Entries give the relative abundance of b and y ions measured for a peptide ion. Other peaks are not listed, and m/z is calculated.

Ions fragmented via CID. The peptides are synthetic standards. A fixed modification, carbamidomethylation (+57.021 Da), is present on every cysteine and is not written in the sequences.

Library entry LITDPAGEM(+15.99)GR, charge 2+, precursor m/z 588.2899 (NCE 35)
175.119 (1%) "y1+"
227.175 (26%) "b2+"
232.140 (1%) "y2+"
283.124 (1%) "y5++"
318.642 (1%) "y6++"
328.223 (9%) "b3+"
367.169 (46%) "y7++"
379.176 (6%) "y3+"
443.250 (32%) "b4+"
475.206 (38%) "y9++"
508.218 (3%) "y4+"
531.748 (6%) "y10++"
540.303 (2%) "b5+"
565.240 (14%) "y5+"
611.340 (6%) "b6+"
636.277 (7%) "y6+"
668.361 (3%) "b7+"
733.330 (100%) "y7+"
797.404 (4%) "b8+"
848.357 (29%) "y8+"
944.439 (2%) "b9+"
949.404 (98%) "y9+"
1001.461 (1%) "b10+"
1062.488 (1%) "y10+"

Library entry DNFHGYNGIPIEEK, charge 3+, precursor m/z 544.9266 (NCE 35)
203.103 (1%) "y3++"
230.077 (1%) "b2+"
257.606 (1%) "b4++"
276.155 (2%) "y2+"
286.117 (1%) "b5++"
308.171 (41%) "y5++"
364.713 (1%) "y6++"
367.648 (1%) "b6++"
377.146 (1%) "b3+"
393.224 (1%) "y7++"
405.198 (1%) "y3+"
424.670 (1%) "b7++"
450.245 (1%) "y8++"
453.180 (3%) "b8++"
509.723 (76%) "b9++"
518.282 (2%) "y4+"
531.777 (1%) "y9++"
558.249 (1%) "b10++"
560.288 (1%) "y10++"
571.226 (1%) "b5+"
614.791 (1%) "b11++"
615.335 (100%) "y5+"
628.817 (1%) "y11++"
702.351 (1%) "y12++"
728.419 (1%) "y6+"
734.289 (2%) "b6+"
743.833 (1%) "b13++"
785.440 (2%) "y7+"
848.332 (1%) "b7+"
899.483 (1%) "y8+"
905.354 (3%) "b8+"
1018.438 (4%) "b9+"
1062.547 (1%) "y9+"
1357.617 (1%) "b12+"

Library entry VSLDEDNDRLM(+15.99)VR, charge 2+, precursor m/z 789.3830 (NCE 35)
274.187 (5%) "y2+"
300.192 (2%) "b3+"
403.221 (1%) "y6++"
415.219 (5%) "b4+"
421.223 (3%) "y3+"
460.243 (60%) "y7++"
517.756 (13%) "y8++"
534.307 (14%) "y4+"
544.261 (5%) "b5+"
579.275 (1%) "b10++"
582.277 (100%) "y9++"
639.791 (6%) "y10++"
659.288 (10%) "b6+"
690.408 (48%) "y5+"
696.333 (9%) "y11++"
702.327 (5%) "b12++"
739.849 (6%) "y12++"
773.331 (2%) "b7+"
805.435 (1%) "y6+"
888.358 (32%) "b8+"
919.478 (9%) "y7+"
1034.505 (1%) "y8+"
1044.459 (9%) "b9+"
1157.543 (4%) "b10+"
1163.547 (1%) "y9+"
1278.574 (1%) "y10+"
1304.579 (5%) "b11+"
1403.647 (10%) "b12+"

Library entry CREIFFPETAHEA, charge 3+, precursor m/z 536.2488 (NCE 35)
159.073 (1%) "b2++"
214.100 (1%) "y4++"
219.098 (1%) "y2+"
223.594 (1%) "b3++"
280.136 (1%) "b4++"
317.139 (1%) "b2+"
329.146 (1%) "y6++"
353.671 (4%) "b5++"
356.156 (1%) "y3+"
377.672 (100%) "y7++"
427.194 (43%) "y4+"
427.205 (43%) "b6++"
446.182 (1%) "b3+"
451.206 (24%) "y8++"
475.731 (6%) "b7++"
524.740 (2%) "y9++"
528.241 (6%) "y5+"
559.266 (3%) "b4+"
590.776 (3%) "b9++"
626.295 (1%) "b10++"
657.284 (6%) "y6+"
694.824 (1%) "b11++"
706.334 (24%) "b5+"
754.337 (47%) "y7+"
759.346 (1%) "b12++"
853.403 (42%) "b6+"
901.405 (3%) "y8+"
1048.473 (1%) "y9+"
1079.498 (1%) "b8+"